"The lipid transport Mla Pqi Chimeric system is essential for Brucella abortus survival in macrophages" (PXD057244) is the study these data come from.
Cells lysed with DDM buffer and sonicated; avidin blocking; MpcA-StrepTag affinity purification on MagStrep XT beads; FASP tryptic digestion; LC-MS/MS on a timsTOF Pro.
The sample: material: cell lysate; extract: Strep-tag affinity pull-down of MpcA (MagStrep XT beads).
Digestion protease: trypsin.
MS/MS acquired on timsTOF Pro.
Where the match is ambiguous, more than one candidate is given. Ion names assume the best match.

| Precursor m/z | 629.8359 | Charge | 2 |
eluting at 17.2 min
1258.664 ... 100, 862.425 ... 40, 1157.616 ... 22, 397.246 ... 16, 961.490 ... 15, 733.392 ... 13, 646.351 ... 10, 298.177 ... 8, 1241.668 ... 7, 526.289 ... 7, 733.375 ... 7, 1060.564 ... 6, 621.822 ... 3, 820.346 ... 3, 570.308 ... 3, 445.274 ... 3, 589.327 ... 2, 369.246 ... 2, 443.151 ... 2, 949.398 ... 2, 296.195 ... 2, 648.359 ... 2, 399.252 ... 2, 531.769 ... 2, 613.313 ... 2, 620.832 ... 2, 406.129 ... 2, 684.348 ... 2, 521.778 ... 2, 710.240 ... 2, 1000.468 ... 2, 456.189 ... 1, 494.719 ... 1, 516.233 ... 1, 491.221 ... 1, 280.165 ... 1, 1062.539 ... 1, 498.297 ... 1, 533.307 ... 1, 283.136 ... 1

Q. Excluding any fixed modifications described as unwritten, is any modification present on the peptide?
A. No, none.

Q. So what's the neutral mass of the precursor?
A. (m/z − 1.00728) × 2 = 1257.657 Da.

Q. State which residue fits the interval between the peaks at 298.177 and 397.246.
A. With a residue mass of 99.068, valine (V) matches the gap of 99.069.

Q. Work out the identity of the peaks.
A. y5 (445.27); y7 +GS (589.33); y8 +G (646.35); y9 +S (733.39); y10 +E (862.43); y11 +V (961.49); y12 +V (1060.56); y13 +P (1157.62); b3 +TPV (298.18); b4 +V (397.25); b5 +E (526.29); b6 +S (613.31); y12-H2O++ (521.78); y13-H2O++ (570.31); b3-H2O (280.17); prec-H2O++ (620.83); prec (1258.66); internal-PVV (296.20)

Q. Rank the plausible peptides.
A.
* TPVVESGGSGAGIK: high

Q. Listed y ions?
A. y5, y7, y8, y9, y10, y11, y12 and y13.